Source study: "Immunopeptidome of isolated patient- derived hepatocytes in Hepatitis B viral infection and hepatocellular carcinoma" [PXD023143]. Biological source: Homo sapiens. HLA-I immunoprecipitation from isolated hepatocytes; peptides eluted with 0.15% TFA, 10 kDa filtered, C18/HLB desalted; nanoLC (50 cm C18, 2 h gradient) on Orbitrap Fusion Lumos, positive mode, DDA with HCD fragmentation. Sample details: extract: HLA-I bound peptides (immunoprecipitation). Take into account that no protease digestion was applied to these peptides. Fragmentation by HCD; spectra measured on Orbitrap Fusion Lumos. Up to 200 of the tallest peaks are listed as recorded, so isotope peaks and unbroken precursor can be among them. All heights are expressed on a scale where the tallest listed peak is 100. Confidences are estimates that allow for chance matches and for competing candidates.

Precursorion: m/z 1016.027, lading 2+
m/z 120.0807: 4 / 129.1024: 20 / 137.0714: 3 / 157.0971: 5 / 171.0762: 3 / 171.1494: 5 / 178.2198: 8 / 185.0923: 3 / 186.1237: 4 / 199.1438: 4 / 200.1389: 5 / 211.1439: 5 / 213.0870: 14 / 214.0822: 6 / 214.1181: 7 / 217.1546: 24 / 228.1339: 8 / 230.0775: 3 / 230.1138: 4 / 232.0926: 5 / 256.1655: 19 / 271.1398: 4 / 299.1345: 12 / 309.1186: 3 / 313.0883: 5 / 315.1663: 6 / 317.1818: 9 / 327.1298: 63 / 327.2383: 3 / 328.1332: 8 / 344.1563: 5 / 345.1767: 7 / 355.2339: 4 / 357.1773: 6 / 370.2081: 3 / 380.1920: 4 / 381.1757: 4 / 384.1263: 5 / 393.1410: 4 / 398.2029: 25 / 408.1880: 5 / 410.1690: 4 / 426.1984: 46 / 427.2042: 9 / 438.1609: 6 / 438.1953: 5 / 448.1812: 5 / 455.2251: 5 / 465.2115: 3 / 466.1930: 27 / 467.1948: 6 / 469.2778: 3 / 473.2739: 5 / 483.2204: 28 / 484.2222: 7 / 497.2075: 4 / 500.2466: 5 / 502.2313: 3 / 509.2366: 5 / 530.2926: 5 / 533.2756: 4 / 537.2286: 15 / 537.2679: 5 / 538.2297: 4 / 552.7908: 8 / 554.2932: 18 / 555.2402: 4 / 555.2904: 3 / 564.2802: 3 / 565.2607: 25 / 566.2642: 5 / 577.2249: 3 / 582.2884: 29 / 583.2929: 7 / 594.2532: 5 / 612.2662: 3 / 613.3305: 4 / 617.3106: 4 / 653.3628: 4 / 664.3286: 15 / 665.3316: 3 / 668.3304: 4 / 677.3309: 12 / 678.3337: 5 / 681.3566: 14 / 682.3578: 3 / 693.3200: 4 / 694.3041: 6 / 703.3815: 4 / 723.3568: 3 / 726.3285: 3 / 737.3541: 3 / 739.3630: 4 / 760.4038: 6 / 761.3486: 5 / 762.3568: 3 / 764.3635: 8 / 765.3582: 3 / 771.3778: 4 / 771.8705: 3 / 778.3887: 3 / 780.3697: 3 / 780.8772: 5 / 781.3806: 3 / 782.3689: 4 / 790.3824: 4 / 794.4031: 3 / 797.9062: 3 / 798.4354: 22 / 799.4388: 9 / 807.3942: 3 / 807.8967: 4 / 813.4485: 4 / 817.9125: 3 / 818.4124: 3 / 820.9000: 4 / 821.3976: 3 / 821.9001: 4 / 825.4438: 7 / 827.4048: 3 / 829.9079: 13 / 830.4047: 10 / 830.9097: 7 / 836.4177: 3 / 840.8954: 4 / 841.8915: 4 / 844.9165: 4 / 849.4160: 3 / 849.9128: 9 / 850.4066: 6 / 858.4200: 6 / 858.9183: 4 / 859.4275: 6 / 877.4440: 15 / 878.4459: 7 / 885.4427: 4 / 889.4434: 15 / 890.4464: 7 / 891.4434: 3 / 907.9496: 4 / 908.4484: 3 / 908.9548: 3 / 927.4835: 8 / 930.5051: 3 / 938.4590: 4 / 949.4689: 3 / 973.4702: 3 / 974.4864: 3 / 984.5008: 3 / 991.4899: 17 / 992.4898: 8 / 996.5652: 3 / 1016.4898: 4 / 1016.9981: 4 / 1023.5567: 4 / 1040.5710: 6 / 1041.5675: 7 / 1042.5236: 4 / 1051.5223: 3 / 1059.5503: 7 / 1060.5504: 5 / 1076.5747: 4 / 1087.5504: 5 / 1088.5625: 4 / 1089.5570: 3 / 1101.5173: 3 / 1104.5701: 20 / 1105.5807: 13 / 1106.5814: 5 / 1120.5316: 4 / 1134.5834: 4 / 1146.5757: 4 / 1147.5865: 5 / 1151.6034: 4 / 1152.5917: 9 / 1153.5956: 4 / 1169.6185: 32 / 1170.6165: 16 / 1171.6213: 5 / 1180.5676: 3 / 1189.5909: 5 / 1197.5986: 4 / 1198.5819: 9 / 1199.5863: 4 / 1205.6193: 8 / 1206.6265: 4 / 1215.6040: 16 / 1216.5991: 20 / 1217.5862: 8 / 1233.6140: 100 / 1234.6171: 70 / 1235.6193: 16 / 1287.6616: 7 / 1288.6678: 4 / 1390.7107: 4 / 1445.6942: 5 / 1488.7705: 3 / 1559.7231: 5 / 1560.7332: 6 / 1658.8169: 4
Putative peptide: SSGLKGM(ox)SLNLEPDNVGVVV
Confidence: 0.99
Could also be: -
Mods: oxidation on M7; Chemical formula: C86H147N23O31S; Theoretical neutral mass: 2030.0354 Da; Explained intensity: 57%; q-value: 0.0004; Species: Homo sapiens; Observed mass: 2030.039 Da; Order taken from the database: S1-G3, P13-D14
Ions assigned: 199.1438 y2-H2O, 214.0822 b3-H2O, 217.1546 y2, 232.0926 b3, 256.1655 internal VGV, 271.1398 internal NVG, 315.1663 internal SLN, 317.1818 a4, 327.1298 internal PDN, 328.1332 internal PDN iso1, 345.1767 b4, 355.2339 y4-H2O, 357.1773 internal NLE, 370.2081 internal NVGV, 426.1984 internal PDNV, 427.2042 internal PDNV iso1, 473.2739 b5, 483.2204 internal PDNVG, 484.2222 internal PDNVG iso1, 530.2926 b6, 552.7908 b11++, 582.2884 internal PDNVGV, 583.2929 internal PDNVGV iso1, 613.3305 b7-CH4SO, 617.3106 b12++, 677.3309 b7, 678.3337 b7 iso1, 723.3568 b14++, 764.3635 b8, 780.3697 b15++, 780.8772 b15++ iso1, 781.3806 b15++ iso2, 798.4354 y8, 799.4388 y8 iso1, 813.4485 b9-CH4SO, 820.9000 b16-H2O++, 821.3976 b16-H2O++ iso1, 821.9001 b16-H2O++ iso2, 829.9079 b16++, 830.4047 b16++ iso1, 830.9097 b16++ iso2, 849.4160 b17-H2O++, 849.9128 b17-NH3++, 858.4200 b17++, 858.9183 b17++ iso1, 859.4275 b17++ iso2, 877.4440 b9, 878.4459 b9 iso1, 907.9496 b18++, 908.4484 b18++ iso1, 908.9548 b18++ iso2, 927.4835 y9, 973.4702 b10-H2O, 991.4899 b10, 992.4898 b10 iso1, 1040.5710 y10, 1041.5675 y10 iso1, 1076.5747 a11, 1087.5504 b11-NH3, 1088.5625 b11-NH3 iso1, 1089.5570 b11-NH3 iso2, 1104.5701 b11, 1105.5807 b11 iso1, 1106.5814 b11 iso2, 1169.6185 b12-CH4SO, 1170.6165 b12-CH4SO iso1, 1171.6213 b12-CH4SO iso2, 1205.6193 a12, 1206.6265 a12 iso1, 1215.6040 b12-H2O, 1216.5991 b12-NH3, 1233.6140 b12, 1234.6171 b12 iso1, 1235.6193 b12 iso2, 1445.6942 b14, 1559.7231 b15, 1560.7332 b15 iso1, 1658.8169 b16